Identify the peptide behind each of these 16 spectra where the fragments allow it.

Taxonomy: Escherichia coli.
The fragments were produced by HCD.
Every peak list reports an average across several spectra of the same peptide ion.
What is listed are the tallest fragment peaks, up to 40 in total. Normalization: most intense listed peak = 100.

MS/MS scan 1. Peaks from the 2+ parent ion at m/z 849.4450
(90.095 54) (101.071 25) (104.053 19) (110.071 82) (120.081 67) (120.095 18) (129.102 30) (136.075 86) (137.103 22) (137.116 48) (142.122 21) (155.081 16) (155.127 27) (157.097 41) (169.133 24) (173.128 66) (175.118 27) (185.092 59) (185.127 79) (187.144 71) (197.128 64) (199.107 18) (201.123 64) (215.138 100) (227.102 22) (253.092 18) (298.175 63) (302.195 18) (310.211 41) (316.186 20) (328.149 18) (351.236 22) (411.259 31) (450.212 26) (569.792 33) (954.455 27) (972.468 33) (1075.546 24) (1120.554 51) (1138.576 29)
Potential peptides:
#1 LTLTMPETMSIER[Label:13C(6)15N(4)]R[Label:13C(6)15N(4)] (high)
Theoretical neutral mass: 1696.8755 Da
Bonds covered: 4 of 13
Source protein: Cysteine synthase A (cysK, P0ABK5)
Protein's organism: Escherichia coli
Stretches of unproven order: L1-T2, L3-M5, P6-E12
Matched peaks:
mz,ion
104.053,immonium M
185.127,y1
187.144,a2
197.128,b2-H2O
215.138,b2
298.175,internal-TLT-H2O
310.211,b3-H2O
316.186,internal-TLT
328.149,internal-PET
351.236,y2
411.259,b4-H2O
569.792,y9(2+)
1138.576,y9

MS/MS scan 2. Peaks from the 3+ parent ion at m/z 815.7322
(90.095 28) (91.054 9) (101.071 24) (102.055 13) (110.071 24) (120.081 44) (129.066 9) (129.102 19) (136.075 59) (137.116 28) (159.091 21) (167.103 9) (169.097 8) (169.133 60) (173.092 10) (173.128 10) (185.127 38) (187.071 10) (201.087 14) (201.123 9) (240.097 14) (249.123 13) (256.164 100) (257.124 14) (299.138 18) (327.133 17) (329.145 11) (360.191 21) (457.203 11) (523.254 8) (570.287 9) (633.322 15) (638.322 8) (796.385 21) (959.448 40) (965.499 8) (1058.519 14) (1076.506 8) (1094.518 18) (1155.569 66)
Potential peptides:
#1 AEQQLDK[Deamidated]DSAIVPVYYYVN[Deamidated]AR[Deamidated] (low)
Matched peaks:
mz,ion
101.071,immonium Q
102.055,immonium E
136.075,immonium Y
173.092,a2
201.087,b2
329.145,b3
457.203,b4
570.287,b5
796.385,b7-H2O

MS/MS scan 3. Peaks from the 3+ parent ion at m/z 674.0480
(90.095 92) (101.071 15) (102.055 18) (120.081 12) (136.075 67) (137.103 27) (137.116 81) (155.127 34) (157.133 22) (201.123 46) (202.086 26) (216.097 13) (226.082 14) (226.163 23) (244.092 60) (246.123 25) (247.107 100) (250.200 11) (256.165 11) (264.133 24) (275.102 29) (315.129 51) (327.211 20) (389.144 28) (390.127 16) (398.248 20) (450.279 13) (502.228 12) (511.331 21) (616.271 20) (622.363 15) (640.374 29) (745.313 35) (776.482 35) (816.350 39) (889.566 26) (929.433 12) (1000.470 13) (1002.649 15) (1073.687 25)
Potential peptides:
#1 QYDINEAIALLK[Label:13C(6)15N(2)]ELATAK[Label:13C(6)15N(2)] (very high)
Theoretical neutral mass: 2019.1223 Da
Bonds covered: 10 of 17
Source protein: Large ribosomal subunit protein uL1 (rplA, P0A7L0)
Protein's organism: Escherichia coli
Stretches of unproven order: Q1-I8
Matched peaks:
mz,ion
101.071,a1
102.055,immonium E
136.075,immonium Y
137.116,y1-H2O
155.127,y1
216.097,internal-NE-CO
226.082,internal-NE-H2O
226.163,y2
244.092,internal-NE
250.200,internal-LK[Label:13C(6)15N(2)]
256.165,internal-AIA
264.133,a2
275.102,b2-NH3
315.129,internal-NEA
327.211,y3
389.144,b3-H2O
390.127,b3-NH3
398.248,y4
450.279,internal-K[Label:13C(6)15N(2)]ELA
502.228,b4-H2O
511.331,y5
616.271,b5-H2O
622.363,y6-H2O
640.374,y6
745.313,b6-H2O
776.482,y7
816.350,b7-H2O
889.566,y8
929.433,b8-H2O
1000.470,b9-H2O
1002.649,y9
1073.687,y10

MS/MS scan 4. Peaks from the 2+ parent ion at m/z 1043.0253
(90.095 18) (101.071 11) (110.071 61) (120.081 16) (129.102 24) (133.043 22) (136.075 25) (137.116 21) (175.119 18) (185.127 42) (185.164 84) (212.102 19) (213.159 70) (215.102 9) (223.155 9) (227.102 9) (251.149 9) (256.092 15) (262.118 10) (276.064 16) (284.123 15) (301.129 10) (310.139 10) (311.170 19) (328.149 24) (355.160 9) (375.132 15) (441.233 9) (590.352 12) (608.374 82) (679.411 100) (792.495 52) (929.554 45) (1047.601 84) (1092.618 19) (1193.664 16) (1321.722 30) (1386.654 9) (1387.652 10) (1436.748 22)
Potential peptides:
#1 IVVDC[Carbamidomethyl]AN[Deamidated]GATYHIAPN[Deamidated]VLR (low)
Matched peaks:
mz,ion
110.071,immonium H
133.043,immonium C(cam)
136.075,immonium Y
175.119,y1
185.164,a2
213.159,b2
284.123,internal-APN[Deamidated]
375.132,internal-VDC[Carbamidomethyl]

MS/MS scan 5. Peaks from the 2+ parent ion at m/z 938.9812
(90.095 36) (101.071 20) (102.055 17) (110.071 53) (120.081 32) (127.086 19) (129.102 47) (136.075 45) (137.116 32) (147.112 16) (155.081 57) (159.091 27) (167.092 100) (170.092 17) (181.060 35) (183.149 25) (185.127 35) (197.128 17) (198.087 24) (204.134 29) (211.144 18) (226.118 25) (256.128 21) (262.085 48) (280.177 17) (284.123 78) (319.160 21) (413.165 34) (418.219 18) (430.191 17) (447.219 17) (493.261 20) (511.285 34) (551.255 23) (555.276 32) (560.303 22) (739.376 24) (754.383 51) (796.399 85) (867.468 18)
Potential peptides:
#1 LPGEEGLWQIH[Carbamidomethyl]LQDGK (very high)
Theoretical neutral mass: 1875.9479 Da
Bonds covered: 8 of 15
Source protein: Cytosine deaminase (codA, P25524)
Protein's organism: Escherichia coli
Stretches of unproven order: L1-P2, G3-Q9
Matched peaks:
mz,ion
101.071,immonium Q
102.055,immonium E
110.071,immonium H
129.102,y1-H2O
147.112,y1
159.091,immonium W
183.149,a2
204.134,y2
211.144,b2
284.123,internal-PGE
319.160,y3
413.165,internal-PGEE
430.191,y4-NH3
447.219,y4
551.255,internal-H[Carbamidomethyl]LQD
560.303,y5
754.383,y6
796.399,y13-H2O(2+)
867.468,y7

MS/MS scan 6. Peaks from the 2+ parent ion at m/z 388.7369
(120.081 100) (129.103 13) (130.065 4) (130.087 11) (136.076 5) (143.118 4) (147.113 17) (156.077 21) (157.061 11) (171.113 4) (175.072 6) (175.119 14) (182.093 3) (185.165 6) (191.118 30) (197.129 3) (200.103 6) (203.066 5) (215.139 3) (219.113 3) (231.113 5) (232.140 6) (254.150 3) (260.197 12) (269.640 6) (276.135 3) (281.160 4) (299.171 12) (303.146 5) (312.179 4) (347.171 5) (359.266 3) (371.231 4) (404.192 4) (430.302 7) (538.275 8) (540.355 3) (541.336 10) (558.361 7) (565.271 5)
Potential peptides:
#1 AFQAVIK (very high)
Theoretical neutral mass: 775.4592 Da
Bonds covered: 5 of 6
Source protein: Large ribosomal subunit protein bL20 (rplT, P0A7L3)
Protein's organism: Escherichia coli
Stretches of unproven order: A1-F2
Matched peaks:
mz,ion
120.081,immonium F
129.103,y1-H2O
130.087,y1-NH3
143.118,internal-AV-CO
147.113,y1
171.113,internal-AV
191.118,a2
200.103,internal-QA
219.113,b2
260.197,y2
276.135,internal-FQ
299.171,internal-QAV
347.171,b3
359.266,y3
430.302,y4
541.336,y5-NH3
558.361,y5

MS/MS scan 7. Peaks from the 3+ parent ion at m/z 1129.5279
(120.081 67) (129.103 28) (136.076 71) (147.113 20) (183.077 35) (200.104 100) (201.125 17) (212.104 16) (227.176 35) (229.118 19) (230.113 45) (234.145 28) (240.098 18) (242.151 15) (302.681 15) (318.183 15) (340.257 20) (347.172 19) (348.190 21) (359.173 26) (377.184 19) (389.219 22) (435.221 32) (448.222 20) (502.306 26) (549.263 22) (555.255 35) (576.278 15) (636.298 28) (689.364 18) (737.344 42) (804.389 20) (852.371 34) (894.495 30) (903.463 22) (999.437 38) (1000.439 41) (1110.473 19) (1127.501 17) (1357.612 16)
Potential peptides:
#1 FTQLDVLM[Oxidation]NSLNSTSSYLTQQFDTSNSNSK (high)
Theoretical neutral mass: 3385.5620 Da
Bonds covered: 11 of 29
Stretches of unproven order: F1-Q3, L4-Q20
Matched peaks:
mz,ion
120.081,immonium F
129.103,y1-H2O
136.076,immonium Y
147.113,y1
201.125,internal-SL
212.104,internal-TQ-H2O
229.118,internal-LD
230.113,internal-TQ
234.145,y2
242.151,internal-QL
348.190,y3
359.173,b3-H2O
377.184,b3
435.221,y4
549.263,y5
555.255,y10-H2O(2+)
636.298,y6
737.344,y7
852.371,y8
999.437,y9
1000.439,y9 iso1
1110.473,y10-NH3
1127.501,y10

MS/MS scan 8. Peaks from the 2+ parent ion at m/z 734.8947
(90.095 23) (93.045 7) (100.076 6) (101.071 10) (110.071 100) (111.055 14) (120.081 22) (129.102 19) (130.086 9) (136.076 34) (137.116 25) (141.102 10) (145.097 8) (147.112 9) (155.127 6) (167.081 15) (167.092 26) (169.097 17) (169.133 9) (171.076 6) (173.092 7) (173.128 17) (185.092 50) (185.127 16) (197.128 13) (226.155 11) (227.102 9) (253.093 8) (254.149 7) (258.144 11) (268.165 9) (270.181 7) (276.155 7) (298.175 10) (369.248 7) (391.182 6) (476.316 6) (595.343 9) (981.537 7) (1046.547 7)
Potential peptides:
#1 APVVTIMGHVDHGK[Label:13C(6)15N(2)] (low)
Matched peaks:
mz,ion
110.071,immonium H
137.116,y1-H2O
141.102,a2
155.127,y1
169.097,b2
268.165,b3

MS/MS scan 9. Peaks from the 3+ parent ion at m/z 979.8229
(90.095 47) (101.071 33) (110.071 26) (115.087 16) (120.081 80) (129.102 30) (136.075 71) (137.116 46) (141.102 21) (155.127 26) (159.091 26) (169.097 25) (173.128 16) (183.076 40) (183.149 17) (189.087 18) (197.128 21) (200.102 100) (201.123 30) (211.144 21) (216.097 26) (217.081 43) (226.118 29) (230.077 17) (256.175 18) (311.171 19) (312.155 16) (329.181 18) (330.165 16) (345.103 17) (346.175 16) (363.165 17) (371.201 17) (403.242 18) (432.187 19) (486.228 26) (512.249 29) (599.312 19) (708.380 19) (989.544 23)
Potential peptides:
#1 AQYSIAGMTSGVVVGTDHAAEAITGFFTK[Label:13C(6)15N(2)] (low)
Matched peaks:
mz,ion
101.071,immonium Q
110.071,immonium H
136.075,immonium Y
137.116,y1-H2O
155.127,y1
183.076,b2-NH3
200.102,b2
256.175,y2
329.181,internal-SIAG
363.165,b3
403.242,y3
432.187,b4-H2O
708.380,y6

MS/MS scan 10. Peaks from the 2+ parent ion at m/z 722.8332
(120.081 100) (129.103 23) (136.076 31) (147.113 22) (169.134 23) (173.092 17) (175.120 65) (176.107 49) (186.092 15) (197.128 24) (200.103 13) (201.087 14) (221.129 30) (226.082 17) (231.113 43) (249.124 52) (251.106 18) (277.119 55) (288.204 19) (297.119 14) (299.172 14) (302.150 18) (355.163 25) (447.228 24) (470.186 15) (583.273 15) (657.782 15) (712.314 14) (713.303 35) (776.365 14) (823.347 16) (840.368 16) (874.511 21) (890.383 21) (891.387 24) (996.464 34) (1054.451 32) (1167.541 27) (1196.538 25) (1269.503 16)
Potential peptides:
#1 FTAEGVQEIDY[Nitro]K (very high)
Theoretical neutral mass: 1443.6518 Da
Bonds covered: 8 of 11
Source protein: Small ribosomal subunit protein bS18 (rpsR, P0A7T7)
Protein's organism: Escherichia coli
Stretches of unproven order: F1-T2, A3-E4, G5-V6
Matched peaks:
mz,ion
120.081,immonium F
129.103,y1-H2O
136.076,immonium Y
147.113,y1
173.092,internal-TA
201.087,internal-AE
221.129,a2
231.113,b2-H2O
249.124,b2
302.150,b3-H2O
355.163,y2
470.186,y3
583.273,y4
712.314,y5
823.347,y6-NH3
840.368,y6
996.464,y8
1196.538,y10

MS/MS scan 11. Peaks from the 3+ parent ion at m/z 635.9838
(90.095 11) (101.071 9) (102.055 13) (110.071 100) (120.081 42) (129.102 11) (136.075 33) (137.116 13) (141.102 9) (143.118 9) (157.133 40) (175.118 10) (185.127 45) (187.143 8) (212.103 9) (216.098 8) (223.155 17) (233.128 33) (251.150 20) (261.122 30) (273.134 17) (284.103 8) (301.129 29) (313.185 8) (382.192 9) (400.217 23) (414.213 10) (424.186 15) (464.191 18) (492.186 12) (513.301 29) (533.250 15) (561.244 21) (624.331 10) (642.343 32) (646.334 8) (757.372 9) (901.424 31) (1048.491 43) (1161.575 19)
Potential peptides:
#1 IAPYYHLFGSDELSQR[Label:13C(6)15N(4)] (very high)
Theoretical neutral mass: 1904.9296 Da
Bonds covered: 9 of 15
Source protein: NADH-quinone oxidoreductase subunit G (nuoG, P33602)
Protein's organism: Escherichia coli
Stretches of unproven order: I1-A2, P3-H6, G9-S10, Q15-R16
Matched peaks:
mz,ion
101.071,immonium Q
102.055,immonium E
110.071,immonium H
120.081,immonium F
136.075,immonium Y
157.133,a2
185.127,b2
216.098,internal-SQ
223.155,internal-HL-CO
233.128,internal-PY-CO
251.150,internal-HL
261.122,internal-PY
273.134,internal-YH-CO
301.129,internal-YH
313.185,y2
400.217,y3
414.213,internal-YHL
424.186,internal-PYY
464.191,internal-YYH
513.301,y4
561.244,internal-PYYH
624.331,y5-H2O
642.343,y5
757.372,y6
901.424,y8
1048.491,y9
1161.575,y10

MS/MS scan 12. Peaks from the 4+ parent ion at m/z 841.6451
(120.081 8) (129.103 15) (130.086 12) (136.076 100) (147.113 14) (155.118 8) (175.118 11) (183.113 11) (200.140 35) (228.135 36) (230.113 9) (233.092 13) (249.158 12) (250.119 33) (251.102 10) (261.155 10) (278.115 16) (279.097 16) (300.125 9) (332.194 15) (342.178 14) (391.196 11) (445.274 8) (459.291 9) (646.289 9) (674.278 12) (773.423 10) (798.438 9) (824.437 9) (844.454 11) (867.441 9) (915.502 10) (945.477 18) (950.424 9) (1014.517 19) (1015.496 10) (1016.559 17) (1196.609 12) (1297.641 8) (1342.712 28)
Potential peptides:
#1 YDANNIYLATTYSETQNMT[Propionyl]VFGNNHIANK (high)
Theoretical neutral mass: 3362.5514 Da
Bonds covered: 7 of 28
Stretches of unproven order: Y1-D2, A3-V20, G22-H25
Matched peaks:
mz,ion
120.081,immonium F
129.103,y1-H2O
130.086,y1-NH3
136.076,immonium Y
147.113,y1
251.102,a2
261.155,y2
279.097,b2
300.125,internal-ANN
332.194,y3
342.178,internal-NNI
391.196,internal-NIY
445.274,y4
674.278,b6-NH3
867.441,y8
950.424,b8-NH3
1014.517,y9

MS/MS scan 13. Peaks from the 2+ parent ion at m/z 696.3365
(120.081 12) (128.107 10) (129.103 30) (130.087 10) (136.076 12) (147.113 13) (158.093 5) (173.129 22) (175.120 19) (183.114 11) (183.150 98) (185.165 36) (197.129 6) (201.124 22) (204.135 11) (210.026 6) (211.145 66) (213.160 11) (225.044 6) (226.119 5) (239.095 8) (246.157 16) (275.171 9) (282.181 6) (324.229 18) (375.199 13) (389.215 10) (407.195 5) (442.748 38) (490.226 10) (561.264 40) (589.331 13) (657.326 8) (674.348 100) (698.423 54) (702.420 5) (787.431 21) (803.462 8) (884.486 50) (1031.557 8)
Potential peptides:
#1 QCEPMTITVNAGK (high)
Theoretical neutral mass: 1390.6585 Da
Bonds covered: 8 of 12
Source protein: Iron uptake system component EfeO (efeO, P0AB24)
Protein's organism: Escherichia coli
Stretches of unproven order: Q1-E3, P4-M5, T8-V9
Matched peaks:
mz,ion
129.103,y1-H2O
130.087,y1-NH3
147.113,y1
204.135,y2
275.171,y3
389.215,y4
589.331,y6
702.420,y7
803.462,y8
1031.557,y10

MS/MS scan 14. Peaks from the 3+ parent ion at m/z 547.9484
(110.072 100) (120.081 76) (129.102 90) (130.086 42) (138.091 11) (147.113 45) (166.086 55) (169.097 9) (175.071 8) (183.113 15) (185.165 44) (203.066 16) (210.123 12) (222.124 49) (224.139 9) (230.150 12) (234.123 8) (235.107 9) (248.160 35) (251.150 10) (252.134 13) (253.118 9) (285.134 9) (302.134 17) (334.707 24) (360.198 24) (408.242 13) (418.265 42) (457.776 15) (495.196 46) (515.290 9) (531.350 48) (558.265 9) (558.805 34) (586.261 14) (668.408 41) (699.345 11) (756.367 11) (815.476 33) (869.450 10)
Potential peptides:
#1 YM[Oxidation]SKSDVFHLGLTK (very high)
Theoretical neutral mass: 1640.8232 Da
Bonds covered: 9 of 13
Stretches of unproven order: Y1-K4, G11-L12
Matched peaks:
mz,ion
110.072,immonium H
120.081,immonium F
129.102,y1-H2O
130.086,y1-NH3
147.113,y1
175.071,internal-SD-CO
203.066,internal-SD
230.150,y2-H2O
248.160,y2
251.150,internal-HL
285.134,internal-FH
302.134,internal-SDV
334.707,y6(2+)
408.242,y7(2+)
418.265,y4
457.776,y8(2+)
515.290,y9(2+)
531.350,y5
558.805,y10(2+)
668.408,y6
815.476,y7

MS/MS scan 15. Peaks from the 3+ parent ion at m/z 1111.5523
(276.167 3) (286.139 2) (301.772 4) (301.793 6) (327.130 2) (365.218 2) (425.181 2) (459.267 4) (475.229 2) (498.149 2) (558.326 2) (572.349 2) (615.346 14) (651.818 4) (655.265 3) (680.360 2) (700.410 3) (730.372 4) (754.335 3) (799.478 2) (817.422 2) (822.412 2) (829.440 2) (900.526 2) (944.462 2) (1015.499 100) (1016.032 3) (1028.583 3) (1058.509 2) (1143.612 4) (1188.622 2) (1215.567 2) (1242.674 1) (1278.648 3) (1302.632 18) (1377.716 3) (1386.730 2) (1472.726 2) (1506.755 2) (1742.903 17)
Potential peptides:
#1 S[Phospho]EVRLPNGVLRTTGEHEVSFQVHSEVFAK (low)
#2 SEVRLPNGVLRT[Phospho]TGEHEVSFQVHSEVFAK (very low)
#3 SEVRLPNGVLRTT[Phospho]GEHEVSFQVHSEVFAK (very low)
Too few site-determining ions to place the modification firmly.
Source protein: Large ribosomal subunit protein bL9 (rplI, P0A7R1)
Protein's organism: Escherichia coli
Matched peaks for the first candidate:
mz,ion
365.218,y3
425.181,internal-TGEH
680.360,y6
817.422,y7
822.412,y14(2+)
1278.648,y11
1377.716,y12
1506.755,y13

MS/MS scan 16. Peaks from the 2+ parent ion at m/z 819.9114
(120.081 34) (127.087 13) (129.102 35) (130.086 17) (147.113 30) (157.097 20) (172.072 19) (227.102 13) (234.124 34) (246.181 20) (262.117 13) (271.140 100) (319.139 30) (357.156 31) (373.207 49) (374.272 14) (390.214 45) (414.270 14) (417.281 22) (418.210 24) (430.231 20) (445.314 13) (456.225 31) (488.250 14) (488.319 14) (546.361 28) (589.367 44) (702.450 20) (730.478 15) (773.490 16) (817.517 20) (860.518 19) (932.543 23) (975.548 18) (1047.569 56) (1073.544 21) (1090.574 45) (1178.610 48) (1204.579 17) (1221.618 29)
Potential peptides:
#1 VGNFMDDSAITAK[Carbamyl]VK (very high)
Theoretical neutral mass: 1637.8083 Da
Bonds covered: 13 of 14
Source protein: Osmotically-inducible protein Y (osmY, P0AFH8)
Protein's organism: Escherichia coli
Stretches of unproven order: V1-G2
Matched peaks:
mz,ion
120.081,immonium F
129.102,a2
130.086,y1-NH3
147.113,y1
157.097,b2
172.072,internal-GN
234.124,internal-NF-CO
246.181,y2
262.117,internal-NF
271.140,b3
319.139,internal-GNF
373.207,internal-SAIT
390.214,a4
417.281,y3
418.210,b4
488.319,y4
589.367,y5
702.450,y6
773.490,y7
860.518,y8
975.548,y9
1073.544,y10-NH3
1090.574,y10
1204.579,y11-NH3
1221.618,y11